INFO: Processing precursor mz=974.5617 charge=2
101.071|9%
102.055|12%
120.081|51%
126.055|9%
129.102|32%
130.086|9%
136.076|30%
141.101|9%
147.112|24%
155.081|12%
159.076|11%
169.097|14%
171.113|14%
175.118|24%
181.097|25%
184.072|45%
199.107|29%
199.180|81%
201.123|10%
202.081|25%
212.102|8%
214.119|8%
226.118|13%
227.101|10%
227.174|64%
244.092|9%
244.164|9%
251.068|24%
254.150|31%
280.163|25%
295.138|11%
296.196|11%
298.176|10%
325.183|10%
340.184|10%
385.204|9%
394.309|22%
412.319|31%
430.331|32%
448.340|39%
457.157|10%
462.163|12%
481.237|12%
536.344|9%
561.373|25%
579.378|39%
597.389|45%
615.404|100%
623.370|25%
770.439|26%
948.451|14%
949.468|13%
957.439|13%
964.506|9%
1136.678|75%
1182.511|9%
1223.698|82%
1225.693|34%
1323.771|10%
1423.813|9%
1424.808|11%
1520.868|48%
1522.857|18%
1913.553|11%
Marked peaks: imm F at 120.081; y1-18 at 129.102; y1-17 at 130.086; imm Y at 136.076; y1 at 147.112; a2 at 199.180; b2 at 227.174; internal PGV at 254.150; internal PTV-18 at 280.163; b3-18 at 296.196; internal PTV at 298.176; internal PTVS at 385.204; y4 at 536.344; y5 at 623.370; y6 at 770.439; y10 at 1136.678; y11 at 1223.698; y13 at 1423.813; y13+i at 1424.808; y14 at 1520.868
Best match: IISNPTVSPGVIFSYILK
Confidence in the match: 0.99
Modified residues: none
Molecular formula: C93H150N20O25
Mass error: +0.4 ppm
Share of listed intensity explained: 44%
Bonds covered: 9 of 17
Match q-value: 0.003
Residues whose order the peaks leave open: S3-N4, T6-V7, P9-I12, Y15-L17

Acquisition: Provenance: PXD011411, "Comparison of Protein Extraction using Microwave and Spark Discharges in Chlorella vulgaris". The sample under study is from Chlorella vulgaris. Conditions of this sample: material: whole cells; treatment: spark discharge; extract: pellet; time: directly processed. Peptides were produced with trypsin as the protease. Precursors were fragmented using HCD; instrument: Q Exactive.